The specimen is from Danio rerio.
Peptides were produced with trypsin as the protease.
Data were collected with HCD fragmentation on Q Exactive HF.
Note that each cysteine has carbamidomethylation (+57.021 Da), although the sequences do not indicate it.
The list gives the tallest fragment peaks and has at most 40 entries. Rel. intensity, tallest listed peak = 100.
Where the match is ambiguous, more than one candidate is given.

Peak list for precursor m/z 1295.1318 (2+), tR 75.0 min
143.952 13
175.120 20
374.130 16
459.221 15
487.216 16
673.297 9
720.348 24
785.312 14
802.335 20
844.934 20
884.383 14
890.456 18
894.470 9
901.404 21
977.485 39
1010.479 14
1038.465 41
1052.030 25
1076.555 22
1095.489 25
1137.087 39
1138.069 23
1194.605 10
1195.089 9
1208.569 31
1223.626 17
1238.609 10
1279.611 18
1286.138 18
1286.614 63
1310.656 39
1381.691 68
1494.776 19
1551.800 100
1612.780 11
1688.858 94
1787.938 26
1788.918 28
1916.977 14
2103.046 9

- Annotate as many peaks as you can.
  y1 = 175.120 | y6 = 720.348 | y8 = 890.456 | y9 = 977.485 | y10 = 1076.555 | y11 = 1223.626 | y12 = 1310.656 | y13 = 1381.691 | y14 = 1494.776 | y15 = 1551.800 | y16 = 1688.858 | y16++ = 844.934 | y17 = 1787.938 | y17++ = 894.470 | y18 = 1916.977 | y19 = 2103.046 | y19++ = 1052.030 | y21++ = 1137.087 | y22++ = 1194.605 | b4 = 374.130 | b5 = 487.216 | b6 = 673.297 | b7 = 802.335 | b8 = 901.404 | b9 = 1038.465 | b10 = 1095.489 | b11 = 1208.569 | b12 = 1279.611 | b15 = 1612.780 | b7-NH3 = 785.312 | b8-NH3 = 884.383 | a5 = 459.221 | a9 = 1010.479 | precursor-H2O++ = 1286.138 | precursor-NH3++ = 1286.614

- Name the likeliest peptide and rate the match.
  NSDGIWEVHGIASFVSGLGCNTIR
Chance of being right: 99%
Alternative assignments: none in contention

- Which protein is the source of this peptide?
  Elastase 3 like isoform X1 (ela3l, A0A8M9QDY3), residues 224 to 247.

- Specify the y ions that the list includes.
  y1, y6, y8, y9, y10, y11, y12, y13, y14, y15, y16, y17, y18, y19, y21 and y22.

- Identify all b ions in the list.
  b4, b5, b6, b7, b8, b9, b10, b11, b12 and b15.

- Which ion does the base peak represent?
  The ion y15 gives the peak at m/z 1551.800; it corresponds to the last 15 residues (GIASFVSGLGCNTIR), charge 1+.